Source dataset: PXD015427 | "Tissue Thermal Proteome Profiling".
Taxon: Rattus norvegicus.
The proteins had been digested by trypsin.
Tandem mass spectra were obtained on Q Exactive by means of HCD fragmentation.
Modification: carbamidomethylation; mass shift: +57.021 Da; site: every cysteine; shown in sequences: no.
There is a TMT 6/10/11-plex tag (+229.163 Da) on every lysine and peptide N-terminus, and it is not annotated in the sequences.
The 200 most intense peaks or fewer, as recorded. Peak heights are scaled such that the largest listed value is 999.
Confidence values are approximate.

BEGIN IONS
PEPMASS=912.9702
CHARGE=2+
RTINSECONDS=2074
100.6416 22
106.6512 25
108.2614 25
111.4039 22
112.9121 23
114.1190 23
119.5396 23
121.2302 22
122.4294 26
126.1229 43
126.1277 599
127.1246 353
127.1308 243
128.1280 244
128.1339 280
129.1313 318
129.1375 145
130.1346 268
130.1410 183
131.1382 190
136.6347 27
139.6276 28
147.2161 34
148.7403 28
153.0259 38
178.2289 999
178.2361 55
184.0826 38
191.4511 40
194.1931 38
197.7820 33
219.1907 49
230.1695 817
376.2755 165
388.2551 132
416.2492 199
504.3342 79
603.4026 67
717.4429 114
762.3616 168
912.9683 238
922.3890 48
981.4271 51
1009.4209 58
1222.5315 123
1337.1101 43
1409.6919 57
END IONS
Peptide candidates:
* WSGSDCSVNVQK (99%)
Mods: only the fixed ones
Elemental formula: C72[13C]8H127N19[15N]2O25S
Calculated mass: 1823.9242 Da
Precursor mass error: +0.9 ppm
Cleavages seen: 8 of 11
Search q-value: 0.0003
Source protein: Uncharacterized protein (ENSRNOG00000065059, A0A8I6AWY6)
Position in protein: 44-55
Neutral mass: 1823.926 Da
Residues the ladder does not order: S2-D5
Explained peaks:
230.1695 tag ion
126.1277 reporter
127.1246 reporter
129.1313 reporter
128.1339 reporter
130.1346 reporter
128.1280 reporter
127.1308 reporter
912.9683 p++
416.2492 b1
131.1382 reporter
130.1410 reporter
762.3616 b5
376.2755 y1
129.1375 reporter
388.2551 a1
1222.5315 b9
717.4429 y4
504.3342 y2
603.4026 y3
1009.4209 b7
1409.6919 y11
981.4271 a7
922.3890 b6
126.1229 reporter